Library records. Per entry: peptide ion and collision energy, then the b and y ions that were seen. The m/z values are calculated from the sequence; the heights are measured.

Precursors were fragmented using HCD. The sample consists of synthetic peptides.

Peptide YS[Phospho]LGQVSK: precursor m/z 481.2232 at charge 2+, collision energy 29
147.113=190 "y1"; 234.145=450 "y2"; 331.069=170 "b2";
333.213=320 "y3"; 461.272=80 "y4"; 518.293=999 "y5";
631.377=549 "y6"; 798.376=240 "y7"

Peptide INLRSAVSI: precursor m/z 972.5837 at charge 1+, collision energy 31
219.134=10 "y2"; 228.134=140 "b2"; 341.218=30 "b3";
497.319=180 "b4"; 584.352=30 "b5"; 632.373=30 "y6";
655.389=40 "b6"; 745.457=40 "y7"; 754.457=70 "b7";
841.489=100 "b8"; 859.500=999 "y8"

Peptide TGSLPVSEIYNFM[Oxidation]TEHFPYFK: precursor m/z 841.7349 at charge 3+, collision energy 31
147.113=120 "y1"; 159.076=380 "b2"; 246.108=999 "b3";
294.181=220 "y2"; 359.193=60 "b4"; 456.245=30 "b5";
457.245=60 "y3"; 484.237=60 "y7++"; 534.761=20 "y8++";
554.297=659 "y4"; 681.813=40 "y10++"; 701.366=220 "y5";
738.834=50 "y11++"; 820.366=130 "y12++"; 838.425=130 "y6";
876.908=60 "y13++"; 941.429=50 "y14++"; 967.467=70 "y7";
984.945=190 "y15++"; 985.454=280 "b17++"; 1034.480=50 "y16++";
1068.515=130 "y8"; 1083.006=260 "y17++"; 1215.550=90 "y9";
1362.619=80 "y10"; 1476.662=100 "y11"; 1639.725=90 "y12";
1752.809=20 "y13"; 1968.884=20 "y15"

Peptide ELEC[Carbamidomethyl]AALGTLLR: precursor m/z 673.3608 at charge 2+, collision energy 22
175.119=110 "y1"; 243.134=150 "b2"; 288.203=100 "y2";
372.177=110 "b3"; 401.287=110 "y3"; 487.776=120 "y9++";
502.335=130 "y4"; 532.207=60 "b4"; 552.298=270 "y10++";
559.356=999 "y5"; 603.244=110 "b5"; 608.840=30 "y11++";
672.440=549 "y6"; 674.281=180 "b6"; 743.477=529 "y7";
787.365=170 "b7"; 814.515=300 "y8"; 844.387=40 "b8";
945.435=20 "b9"; 974.545=290 "y9"; 1103.588=170 "y10";
1171.603=20 "b11"

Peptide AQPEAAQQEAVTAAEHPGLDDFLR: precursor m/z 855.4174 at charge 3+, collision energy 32
175.119=120 "y1"; 200.103=320 "b2"; 288.203=10 "y2";
426.198=20 "b4"; 435.271=190 "y3"; 466.745=50 "y8++";
497.235=110 "b5"; 535.275=70 "y9++"; 550.298=170 "y4";
568.273=30 "b6"; 599.796=20 "y10++"; 635.315=40 "y11++";
665.325=30 "y5"; 670.833=50 "y12++"; 721.357=130 "y13++";
770.891=80 "y14++"; 778.409=20 "y6"; 806.410=150 "y15++";
835.431=100 "y7"; 870.931=180 "y16++"; 932.484=999 "y8";
934.961=130 "y17++"; 998.990=110 "y18++"; 1034.508=130 "y19++";
1069.542=250 "y9"; 1070.027=220 "y20++"; 1134.548=60 "y21++";
1183.075=390 "y22++"; 1198.585=110 "y10"; 1269.622=170 "y11";
1340.659=130 "y12"; 1441.707=260 "y13"; 1540.775=70 "y14";
1611.812=90 "y15"; 1740.855=40 "y16"; 1868.914=30 "y17"

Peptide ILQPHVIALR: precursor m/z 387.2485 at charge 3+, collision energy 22
175.119=33 "y1"; 227.175=166 "b2"; 288.203=22 "y2";
295.176=22 "b5++"; 344.711=11 "b6++"; 354.729=389 "y6++";
355.234=155 "b3"; 359.240=78 "y3"; 403.256=999 "y7++";
467.285=166 "y8++"; 472.324=178 "y4"; 523.827=633 "y9++";
571.393=133 "y5"; 589.346=22 "b5"; 708.452=111 "y6";
805.504=300 "y7"

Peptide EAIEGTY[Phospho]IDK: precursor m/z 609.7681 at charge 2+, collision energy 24
147.113=50 "y1"; 201.087=320 "b2"; 262.140=70 "y2";
314.171=150 "b3"; 375.224=70 "y3"; 443.214=80 "b4";
453.186=180 "y7++"; 500.235=10 "b5"; 509.728=390 "y8++";
618.253=110 "y4"; 719.301=110 "y5"; 776.323=999 "y6";
905.365=539 "y7"; 957.396=30 "b8"; 1018.449=200 "y8";
1072.423=20 "b9"

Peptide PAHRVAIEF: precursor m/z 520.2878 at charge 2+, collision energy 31
166.086=679 "y1"; 169.097=230 "b2"; 231.632=50 "b4++";
281.166=140 "b5++"; 295.129=120 "y2"; 306.156=70 "b3";
316.685=999 "b6++"; 373.227=509 "b7++"; 436.243=240 "y7++";
437.748=959 "b8++"; 462.257=100 "b4"; 471.761=140 "y8++";
561.326=80 "b5"; 632.363=500 "b6"; 734.420=160 "y6";
745.447=619 "b7"; 871.478=500 "y7"; 874.489=490 "b8";
942.516=300 "y8"